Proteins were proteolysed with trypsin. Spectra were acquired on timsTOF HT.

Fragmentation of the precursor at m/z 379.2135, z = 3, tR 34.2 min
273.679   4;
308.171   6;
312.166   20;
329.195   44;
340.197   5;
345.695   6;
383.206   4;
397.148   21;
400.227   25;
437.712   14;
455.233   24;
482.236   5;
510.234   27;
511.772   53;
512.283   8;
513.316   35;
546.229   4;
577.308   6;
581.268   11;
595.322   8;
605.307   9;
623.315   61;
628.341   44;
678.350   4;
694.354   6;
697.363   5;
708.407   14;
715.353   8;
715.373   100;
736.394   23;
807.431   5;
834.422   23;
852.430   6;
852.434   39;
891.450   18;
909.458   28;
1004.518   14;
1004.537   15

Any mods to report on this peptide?
Nope.

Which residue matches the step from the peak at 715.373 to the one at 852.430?
With a residue mass of 137.059, histidine (H) matches the gap of 137.057.

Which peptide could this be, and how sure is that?
IIGHSDIAPGR (prob. 99%)

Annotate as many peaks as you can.
internal IGH = 308.17 | b6^2 = 312.17 | y3 = 329.20 | y4-NH3 = 383.21 | internal GHSD = 397.15 | y4 = 400.23 | y9^2 = 455.23 | y10^2 = 511.77 | y5 = 513.32 | a6 = 595.32 | b6-H2O = 605.31 | b6 = 623.32 | y6 = 628.34 | y7-H2O = 697.36 | a7 = 708.41 | y7 = 715.37 | b7 = 736.39 | b8 = 807.43 | y8-H2O = 834.42 | y8 = 852.43 | y9-H2O = 891.45 | y9 = 909.46 | y10-H2O = 1004.52

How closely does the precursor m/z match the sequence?
Theoretical m/z 379.2121; mass error +3.6 ppm.

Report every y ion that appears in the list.
y3, y4, y5, y6, y7, y8, y9 and y10.

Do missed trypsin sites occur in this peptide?
The peptide contains none.

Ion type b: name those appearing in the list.
b6, b7 and b8.